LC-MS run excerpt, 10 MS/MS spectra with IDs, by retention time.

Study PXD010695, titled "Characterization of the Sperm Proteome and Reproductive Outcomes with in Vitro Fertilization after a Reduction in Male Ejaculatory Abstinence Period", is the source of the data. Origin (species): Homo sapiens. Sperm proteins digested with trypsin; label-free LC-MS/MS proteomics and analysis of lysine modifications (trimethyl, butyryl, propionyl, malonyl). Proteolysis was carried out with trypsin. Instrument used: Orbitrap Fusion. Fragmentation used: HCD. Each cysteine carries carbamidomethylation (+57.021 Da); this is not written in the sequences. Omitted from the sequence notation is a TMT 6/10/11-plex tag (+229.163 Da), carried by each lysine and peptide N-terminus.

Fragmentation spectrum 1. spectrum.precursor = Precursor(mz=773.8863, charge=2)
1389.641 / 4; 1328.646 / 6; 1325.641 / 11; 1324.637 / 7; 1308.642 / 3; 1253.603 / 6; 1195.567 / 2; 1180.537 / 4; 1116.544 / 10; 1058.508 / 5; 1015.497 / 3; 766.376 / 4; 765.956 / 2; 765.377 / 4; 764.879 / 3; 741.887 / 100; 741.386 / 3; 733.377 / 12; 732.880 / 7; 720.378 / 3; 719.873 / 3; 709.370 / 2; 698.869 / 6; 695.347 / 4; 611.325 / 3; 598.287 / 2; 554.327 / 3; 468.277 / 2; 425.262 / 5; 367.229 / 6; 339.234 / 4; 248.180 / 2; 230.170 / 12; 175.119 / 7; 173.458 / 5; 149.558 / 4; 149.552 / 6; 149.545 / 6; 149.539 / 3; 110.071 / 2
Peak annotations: 175.119 is y1, 425.262 is y3, 1180.537 is y9, 367.229 is b1, 468.277 is b2, 1015.497 is y8-CH4SO, 1116.544 is y9-CH4SO, 1058.508 is b7-CH4SO, 1195.567 is b8-CH4SO, 339.234 is a1, 554.327 is a3, 741.887 is precursor-CH4SO^2, 764.879 is precursor-H2O^2, 765.377 is precursor-NH3^2, 110.071 is Imm-H, 230.170 is tag ion
Peptide: HTNYTM[Oxidation]EHIR [highly likely]
Bonds covered: 4 of 9

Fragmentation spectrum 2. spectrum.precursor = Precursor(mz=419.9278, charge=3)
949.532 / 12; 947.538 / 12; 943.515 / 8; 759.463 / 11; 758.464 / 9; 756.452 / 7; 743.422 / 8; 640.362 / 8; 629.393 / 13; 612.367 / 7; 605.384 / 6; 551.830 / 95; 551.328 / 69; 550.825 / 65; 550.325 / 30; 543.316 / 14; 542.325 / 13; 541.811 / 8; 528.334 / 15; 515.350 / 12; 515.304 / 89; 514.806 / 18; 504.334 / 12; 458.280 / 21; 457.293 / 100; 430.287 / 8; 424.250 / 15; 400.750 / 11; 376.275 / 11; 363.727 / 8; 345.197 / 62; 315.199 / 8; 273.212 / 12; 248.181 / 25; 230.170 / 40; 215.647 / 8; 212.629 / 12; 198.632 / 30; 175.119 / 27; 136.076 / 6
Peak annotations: 175.119 is y1, 400.750 is y5^2, 457.293 is y6^2, 345.197 is b1, 458.280 is b2, 515.304 is b3, 542.325 is b6^2, 515.350 is y2-NH3, 629.393 is y3-NH3, 315.199 is y3-NH3^2, 363.727 is y4-NH3^2, 430.287 is a2, 230.170 is tag ion
Peptide: DIGPNKR [almost certain]
Bonds covered: 4 of 6

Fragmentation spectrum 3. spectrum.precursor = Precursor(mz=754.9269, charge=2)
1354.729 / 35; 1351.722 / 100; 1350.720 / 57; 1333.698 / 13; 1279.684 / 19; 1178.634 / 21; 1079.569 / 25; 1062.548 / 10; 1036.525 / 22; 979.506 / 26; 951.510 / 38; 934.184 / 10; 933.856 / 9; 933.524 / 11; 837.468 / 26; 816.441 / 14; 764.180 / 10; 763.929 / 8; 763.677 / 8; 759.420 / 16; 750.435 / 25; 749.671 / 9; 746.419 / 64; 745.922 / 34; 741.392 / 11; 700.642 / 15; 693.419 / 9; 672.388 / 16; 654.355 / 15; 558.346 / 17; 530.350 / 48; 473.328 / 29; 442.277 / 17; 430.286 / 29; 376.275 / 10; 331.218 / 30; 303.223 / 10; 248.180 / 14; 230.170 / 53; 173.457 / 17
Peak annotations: 376.275 is y1, 473.328 is y2, 530.350 is y3, 693.419 is y4, 750.435 is y5, 837.468 is y6, 951.510 is y7, 1079.569 is y8, 1178.634 is y9, 331.218 is b1, 430.286 is b2, 558.346 is b3, 672.388 is b4, 759.420 is b5, 816.441 is b6, 979.506 is b7, 1036.525 is b8, 1062.548 is y8-NH3, 303.223 is a1, 745.922 is precursor-H2O^2, 746.419 is precursor-NH3^2, 230.170 is tag ion
Peptide: TVQNSGYGPK [almost certain]
Bonds covered: 9 of 9

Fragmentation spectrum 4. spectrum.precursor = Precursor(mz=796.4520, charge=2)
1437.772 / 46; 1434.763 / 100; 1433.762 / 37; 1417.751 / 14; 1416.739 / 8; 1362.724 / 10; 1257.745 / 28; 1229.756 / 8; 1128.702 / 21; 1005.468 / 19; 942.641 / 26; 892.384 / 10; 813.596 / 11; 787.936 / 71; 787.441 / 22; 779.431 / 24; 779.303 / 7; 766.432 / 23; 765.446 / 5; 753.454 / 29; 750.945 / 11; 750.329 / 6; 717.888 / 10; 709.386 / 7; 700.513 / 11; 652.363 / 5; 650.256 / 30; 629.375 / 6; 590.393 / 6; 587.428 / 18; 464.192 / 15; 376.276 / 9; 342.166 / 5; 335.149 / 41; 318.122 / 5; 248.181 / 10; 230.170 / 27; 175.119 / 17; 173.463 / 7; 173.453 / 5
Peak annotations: 175.119 is y1, 335.149 is y2, 464.192 is y3, 650.256 is y5, 779.303 is y6, 892.384 is y7, 1005.468 is y8, 587.428 is b1, 700.513 is b2, 813.596 is b3, 942.641 is b4, 1128.702 is b6, 1257.745 is b7, 629.375 is b7^2, 709.386 is b8^2, 318.122 is y2-NH3, 1229.756 is a7, 787.441 is precursor-H2O^2, 787.936 is precursor-NH3^2, 230.170 is tag ion
Peptide: KLLEGEECR [almost certain]
Bonds covered: 7 of 8

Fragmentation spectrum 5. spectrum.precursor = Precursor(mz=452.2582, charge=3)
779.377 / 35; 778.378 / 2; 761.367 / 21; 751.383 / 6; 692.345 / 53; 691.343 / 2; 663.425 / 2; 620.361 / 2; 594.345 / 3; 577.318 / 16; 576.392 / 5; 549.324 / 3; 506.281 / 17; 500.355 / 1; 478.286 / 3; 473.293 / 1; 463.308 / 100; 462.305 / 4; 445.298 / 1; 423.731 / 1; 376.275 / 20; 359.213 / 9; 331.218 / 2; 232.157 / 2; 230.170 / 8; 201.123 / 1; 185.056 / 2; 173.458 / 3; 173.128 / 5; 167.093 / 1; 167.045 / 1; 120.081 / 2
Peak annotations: 376.275 is y1, 463.308 is y2, 232.157 is y2^2, 576.392 is y3, 663.425 is y4, 359.213 is b1, 506.281 is b2, 577.318 is b3, 692.345 is b4, 779.377 is b5, 445.298 is y2-H2O, 761.367 is b5-H2O, 331.218 is a1, 478.286 is a2, 549.324 is a3, 751.383 is a5, 173.128 is internal-SI-CO, 201.123 is internal-SI, 120.081 is Imm-F, 230.170 is tag ion
Peptide: EFADSISK [almost certain]
Bonds covered: 7 of 7

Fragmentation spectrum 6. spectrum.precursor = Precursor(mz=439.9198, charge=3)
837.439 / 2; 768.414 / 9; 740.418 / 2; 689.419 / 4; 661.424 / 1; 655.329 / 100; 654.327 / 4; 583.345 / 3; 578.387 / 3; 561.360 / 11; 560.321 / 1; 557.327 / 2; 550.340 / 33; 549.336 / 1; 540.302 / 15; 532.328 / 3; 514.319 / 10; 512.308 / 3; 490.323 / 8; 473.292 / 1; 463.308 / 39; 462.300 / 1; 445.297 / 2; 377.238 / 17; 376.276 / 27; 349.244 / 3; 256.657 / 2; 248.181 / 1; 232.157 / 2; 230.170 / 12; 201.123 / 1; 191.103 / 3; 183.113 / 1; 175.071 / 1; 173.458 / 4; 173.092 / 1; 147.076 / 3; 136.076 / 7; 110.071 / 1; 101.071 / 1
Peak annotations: 376.276 is y1, 463.308 is y2, 232.157 is y2^2, 550.340 is y3, 377.238 is b1, 540.302 is b2, 655.329 is b3, 768.414 is b4, 445.297 is y2-H2O, 532.328 is y3-H2O, 837.439 is b5-H2O, 349.244 is a1, 512.308 is a2, 740.418 is a4, 147.076 is internal-SS-CO, 175.071 is internal-SS, 183.113 is internal-LS-H2O, 201.123 is internal-LS, 136.076 is Imm-Y, 230.170 is tag ion
Peptide: FYDLSSK [almost certain]
Bonds covered: 6 of 6

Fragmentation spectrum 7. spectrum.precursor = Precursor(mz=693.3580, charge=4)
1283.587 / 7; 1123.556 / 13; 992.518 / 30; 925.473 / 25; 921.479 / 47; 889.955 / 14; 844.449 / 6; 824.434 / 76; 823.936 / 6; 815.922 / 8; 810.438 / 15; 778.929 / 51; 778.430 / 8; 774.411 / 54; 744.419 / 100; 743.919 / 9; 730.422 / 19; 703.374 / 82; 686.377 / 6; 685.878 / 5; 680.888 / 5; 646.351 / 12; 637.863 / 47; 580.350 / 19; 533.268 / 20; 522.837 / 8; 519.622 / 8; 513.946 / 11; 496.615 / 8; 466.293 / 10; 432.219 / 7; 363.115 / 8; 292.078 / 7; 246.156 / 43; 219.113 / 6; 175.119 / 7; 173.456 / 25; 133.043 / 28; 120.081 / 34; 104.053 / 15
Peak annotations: 175.119 is y1, 246.156 is y2, 432.219 is y4, 533.268 is y5, 646.351 is y6, 703.374 is y7, 774.411 is y8, 921.479 is y9, 992.518 is y10, 1123.556 is y11, 1283.587 is y12, 466.293 is b4^2, 522.837 is b5^2, 580.350 is b6^2, 637.863 is b7^2, 744.419 is b9^2, 824.434 is b10^2, 889.955 is b11^2, 925.473 is b12^2, 685.878 is b8-H2O^2, 686.377 is b8-NH3^2, 815.922 is b10-NH3^2, 219.113 is internal-AF, 292.078 is internal-CM, 363.115 is internal-CMA, 104.053 is Imm-M, 120.081 is Imm-F, 133.043 is Imm-C(cam)
Peptide: KICALDDNVCMAFAGLTADAR [almost certain]
Bonds covered: 15 of 20

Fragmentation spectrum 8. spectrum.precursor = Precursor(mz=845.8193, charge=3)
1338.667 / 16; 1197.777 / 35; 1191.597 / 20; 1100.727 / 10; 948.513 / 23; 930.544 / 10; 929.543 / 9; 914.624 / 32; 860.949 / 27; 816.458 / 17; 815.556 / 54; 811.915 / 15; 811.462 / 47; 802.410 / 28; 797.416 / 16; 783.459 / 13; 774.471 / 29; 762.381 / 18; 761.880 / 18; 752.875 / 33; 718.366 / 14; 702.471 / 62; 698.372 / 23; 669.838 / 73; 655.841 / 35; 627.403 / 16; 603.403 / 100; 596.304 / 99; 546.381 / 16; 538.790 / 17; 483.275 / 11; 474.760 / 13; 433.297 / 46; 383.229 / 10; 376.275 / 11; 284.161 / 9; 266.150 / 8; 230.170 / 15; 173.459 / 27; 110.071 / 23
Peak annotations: 376.275 is y1, 433.297 is y2, 546.381 is y3, 603.403 is y4, 702.471 is y5, 815.556 is y6, 914.624 is y7, 1100.727 is y9, 1197.777 is y10, 698.372 is b4, 811.462 is b5, 948.513 is b6, 474.760 is b6^2, 538.790 is b7^2, 1191.597 is b8, 596.304 is b8^2, 1338.667 is b9, 669.838 is b9^2, 718.366 is b10^2, 761.880 is b11^2, 860.949 is b13^2, 752.875 is b11-H2O^2, 802.410 is b12-H2O^2, 783.459 is a5, 266.150 is internal-PSV-H2O, 284.161 is internal-PSV, 383.229 is internal-PSVV, 110.071 is Imm-H, 230.170 is tag ion, 762.381 is b11^2+i
Peptide: TFYGLHQDFPSVVLVGLGK [almost certain]
Bonds covered: 15 of 18

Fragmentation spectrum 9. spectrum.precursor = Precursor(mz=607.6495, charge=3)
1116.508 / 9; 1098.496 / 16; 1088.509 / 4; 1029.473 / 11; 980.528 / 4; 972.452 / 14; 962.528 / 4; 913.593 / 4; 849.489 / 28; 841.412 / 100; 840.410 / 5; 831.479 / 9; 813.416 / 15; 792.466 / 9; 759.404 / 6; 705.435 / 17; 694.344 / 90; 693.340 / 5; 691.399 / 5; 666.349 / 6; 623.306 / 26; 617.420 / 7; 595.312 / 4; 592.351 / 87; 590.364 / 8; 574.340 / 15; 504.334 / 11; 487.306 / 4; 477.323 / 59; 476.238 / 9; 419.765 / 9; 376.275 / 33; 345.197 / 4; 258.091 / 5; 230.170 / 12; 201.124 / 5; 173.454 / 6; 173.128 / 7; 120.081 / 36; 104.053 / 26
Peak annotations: 376.275 is y1, 477.323 is y2, 592.351 is y3, 705.435 is y4, 792.466 is y5, 849.489 is y6, 980.528 is y7, 345.197 is b1, 476.238 is b2, 623.306 is b3, 694.344 is b4, 841.412 is b5, 972.452 is b6, 1029.473 is b7, 1116.508 is b8, 574.340 is y3-H2O, 831.479 is y6-H2O, 1098.496 is b8-H2O, 595.312 is a3, 666.349 is a4, 813.416 is a5, 1088.509 is a8, 173.128 is internal-SL-CO, 201.124 is internal-SL, 104.053 is Imm-M, 120.081 is Imm-F, 230.170 is tag ion
Peptide: DMFAFMGSLDTK [almost certain]
Bonds covered: 11 of 11

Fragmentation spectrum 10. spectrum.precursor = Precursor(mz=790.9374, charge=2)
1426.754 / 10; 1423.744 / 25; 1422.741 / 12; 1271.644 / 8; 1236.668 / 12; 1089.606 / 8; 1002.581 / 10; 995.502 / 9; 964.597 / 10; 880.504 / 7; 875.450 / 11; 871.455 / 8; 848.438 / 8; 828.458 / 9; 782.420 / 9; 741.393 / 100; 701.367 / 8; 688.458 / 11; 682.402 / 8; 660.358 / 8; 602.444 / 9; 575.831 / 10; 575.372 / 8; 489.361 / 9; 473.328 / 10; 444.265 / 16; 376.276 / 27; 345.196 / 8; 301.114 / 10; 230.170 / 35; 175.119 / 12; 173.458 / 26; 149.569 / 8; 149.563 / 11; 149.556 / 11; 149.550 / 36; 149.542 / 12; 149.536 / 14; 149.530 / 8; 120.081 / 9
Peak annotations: 175.119 is y1, 880.504 is y8, 345.196 is b1, 701.367 is b4, 848.438 is b5, 995.502 is b6, 782.420 is precursor-NH3^2, 120.081 is Imm-F, 230.170 is tag ion
Peptide: DNLEFFLAGIGR [highly likely]
Bonds covered: 5 of 11